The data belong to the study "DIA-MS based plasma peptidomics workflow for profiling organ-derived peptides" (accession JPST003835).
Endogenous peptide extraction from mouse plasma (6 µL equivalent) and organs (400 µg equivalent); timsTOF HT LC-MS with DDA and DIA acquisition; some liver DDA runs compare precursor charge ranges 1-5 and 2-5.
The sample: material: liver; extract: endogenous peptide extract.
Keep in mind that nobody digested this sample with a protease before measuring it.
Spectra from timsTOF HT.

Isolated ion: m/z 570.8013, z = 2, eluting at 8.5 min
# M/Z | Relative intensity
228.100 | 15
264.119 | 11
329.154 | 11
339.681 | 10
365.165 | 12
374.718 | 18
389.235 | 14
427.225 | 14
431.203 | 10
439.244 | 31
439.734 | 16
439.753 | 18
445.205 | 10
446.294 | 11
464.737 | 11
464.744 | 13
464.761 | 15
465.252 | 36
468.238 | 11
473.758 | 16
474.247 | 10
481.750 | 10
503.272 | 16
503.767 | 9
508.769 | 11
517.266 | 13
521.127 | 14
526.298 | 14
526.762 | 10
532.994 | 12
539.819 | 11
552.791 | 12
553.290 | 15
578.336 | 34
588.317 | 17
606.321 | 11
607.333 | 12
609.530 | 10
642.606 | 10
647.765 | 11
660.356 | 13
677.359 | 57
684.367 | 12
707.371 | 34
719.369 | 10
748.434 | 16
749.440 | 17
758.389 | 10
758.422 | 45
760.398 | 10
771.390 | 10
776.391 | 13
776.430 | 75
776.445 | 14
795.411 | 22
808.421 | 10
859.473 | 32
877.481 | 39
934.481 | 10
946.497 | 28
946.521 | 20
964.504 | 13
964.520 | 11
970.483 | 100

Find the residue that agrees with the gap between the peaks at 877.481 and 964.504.
gap=87.023; residue=serine (S); residue mass=87.032

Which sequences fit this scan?
AVYKQSVTSSA
Match probability: 99%
Runners-up: nothing close

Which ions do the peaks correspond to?
264.119: y3 | 365.165: y4 | 970.483: y9 | 677.359: b6 | 776.430: b7 | 877.481: b8 | 439.244: b8^2 | 964.504: b9 | 526.762: y10-NH3^2 | 758.422: b7-H2O | 859.473: b8-H2O | 946.497: b9-H2O | 473.758: b9-H2O^2 | 474.247: b9-NH3^2 | 517.266: b10-H2O^2 | 748.434: a7

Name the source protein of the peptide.
Nck-associated protein 1 (Nckap1, P28660), residues 1118 to 1128.

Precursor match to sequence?
Referenced to the computed m/z of 570.7984, the error is +5.1 ppm.